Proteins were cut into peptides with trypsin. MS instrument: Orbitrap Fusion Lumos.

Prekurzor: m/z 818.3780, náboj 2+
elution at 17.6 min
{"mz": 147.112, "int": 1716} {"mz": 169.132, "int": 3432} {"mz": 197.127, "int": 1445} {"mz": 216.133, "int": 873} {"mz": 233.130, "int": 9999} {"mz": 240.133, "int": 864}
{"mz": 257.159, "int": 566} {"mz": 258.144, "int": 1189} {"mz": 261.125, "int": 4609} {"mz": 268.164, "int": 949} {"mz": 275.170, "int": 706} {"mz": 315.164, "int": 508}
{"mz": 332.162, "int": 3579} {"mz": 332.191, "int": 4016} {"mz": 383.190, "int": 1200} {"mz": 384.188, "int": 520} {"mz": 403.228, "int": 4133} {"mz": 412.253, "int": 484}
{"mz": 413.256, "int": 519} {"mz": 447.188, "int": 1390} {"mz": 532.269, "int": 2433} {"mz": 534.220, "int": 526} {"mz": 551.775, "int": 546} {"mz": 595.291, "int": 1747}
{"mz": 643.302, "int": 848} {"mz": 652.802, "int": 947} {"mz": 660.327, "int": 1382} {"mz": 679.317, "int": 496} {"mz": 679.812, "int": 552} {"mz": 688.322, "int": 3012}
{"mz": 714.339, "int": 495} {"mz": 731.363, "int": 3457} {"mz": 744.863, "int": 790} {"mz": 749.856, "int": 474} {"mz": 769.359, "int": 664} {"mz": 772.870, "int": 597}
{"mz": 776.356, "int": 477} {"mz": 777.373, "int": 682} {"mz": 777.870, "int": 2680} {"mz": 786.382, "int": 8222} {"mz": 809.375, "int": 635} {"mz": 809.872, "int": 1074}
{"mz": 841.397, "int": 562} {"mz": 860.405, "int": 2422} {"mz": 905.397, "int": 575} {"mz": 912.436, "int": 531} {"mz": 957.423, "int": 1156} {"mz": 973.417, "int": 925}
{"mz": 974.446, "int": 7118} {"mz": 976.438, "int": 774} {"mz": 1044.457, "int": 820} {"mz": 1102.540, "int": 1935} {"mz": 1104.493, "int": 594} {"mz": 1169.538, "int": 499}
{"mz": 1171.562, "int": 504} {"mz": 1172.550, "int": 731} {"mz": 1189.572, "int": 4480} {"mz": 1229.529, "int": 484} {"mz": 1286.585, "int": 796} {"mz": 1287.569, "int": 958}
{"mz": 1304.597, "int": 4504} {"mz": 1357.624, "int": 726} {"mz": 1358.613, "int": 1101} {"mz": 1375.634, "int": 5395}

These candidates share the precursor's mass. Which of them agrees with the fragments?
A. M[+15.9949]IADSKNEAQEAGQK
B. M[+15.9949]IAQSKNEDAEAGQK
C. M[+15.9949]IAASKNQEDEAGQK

The answer is A. The b and y ions that match come to 24 for A, 13 for B and 14 for C.

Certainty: confident
Peak identities:
- 147.112: y1
- 197.127: b2-CH4SO
- 216.133: internal SK
- 233.130: a2
- 257.159: y2-H2O
- 258.144: y2-NH3
- 261.125: b2
- 268.164: b3-CH4SO
- 275.170: y2
- 315.164: y3-NH3
- 332.162: b3
- 332.191: y3
- 383.190: b4-CH4SO
- 403.228: y4
- 447.188: b4
- 532.269: y5
- 534.220: b5
- 551.775: y10 2+
- 595.291: y11 2+
- 643.302: y6-NH3
- 660.327: y6
- 679.317: y13-H2O 2+
- 679.812: y13-NH3 2+
- 688.322: y13 2+
- 714.339: y7-NH3
- 731.363: y7
- 744.863: y14 2+
- 776.356: b7
- 786.382: parent-CH4SO 2+
- 809.375: parent-H2O 2+
- 809.872: parent-NH3 2+
- 841.397: b8-CH4SO
- 860.405: y8
- 905.397: b8
- 912.436: b9-CH4SO
- 957.423: y9-NH3
- 974.446: y9
- 976.438: b9
- 1102.540: y10
- 1104.493: b10
- 1169.538: b11-CH4SO
- 1171.562: y11-H2O
- 1172.550: y11-NH3
- 1189.572: y11
- 1357.624: y13-H2O
- 1358.613: y13-NH3
- 1375.634: y13